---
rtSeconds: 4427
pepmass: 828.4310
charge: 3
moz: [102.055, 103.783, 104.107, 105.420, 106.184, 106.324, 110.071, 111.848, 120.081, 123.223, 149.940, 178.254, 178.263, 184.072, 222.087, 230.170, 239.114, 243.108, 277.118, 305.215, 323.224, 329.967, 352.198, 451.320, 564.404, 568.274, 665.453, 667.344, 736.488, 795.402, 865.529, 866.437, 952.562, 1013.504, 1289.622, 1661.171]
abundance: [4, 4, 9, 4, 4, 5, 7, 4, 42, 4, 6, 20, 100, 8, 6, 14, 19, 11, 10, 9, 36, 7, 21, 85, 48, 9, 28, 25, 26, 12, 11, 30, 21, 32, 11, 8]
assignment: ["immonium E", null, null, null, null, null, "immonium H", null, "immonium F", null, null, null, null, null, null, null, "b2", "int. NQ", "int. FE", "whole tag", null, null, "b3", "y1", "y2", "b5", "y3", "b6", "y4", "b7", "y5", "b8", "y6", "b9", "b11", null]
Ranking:
1) THLSEVQAFFENQSEATLK[TMTpro], 0.99
PTMs: a TMTpro tag on K19
Elemental formula: C104[13C]7H172N26[15N]2O36
Precursor mass error: +1.9 ppm
Intensity explained: 66%
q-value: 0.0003
Observed mass: 2482.271 Da
Stretches of unproven order: T1-H2, S4-E5, F10-E11, N12-Q13

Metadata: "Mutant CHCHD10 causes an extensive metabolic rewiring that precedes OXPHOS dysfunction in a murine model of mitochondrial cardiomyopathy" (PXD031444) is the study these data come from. The specimen is from Mus musculus. Sample details: material: heart. The digestion used trypsin. Fragmentation: HCD; instrument: Orbitrap Fusion Lumos.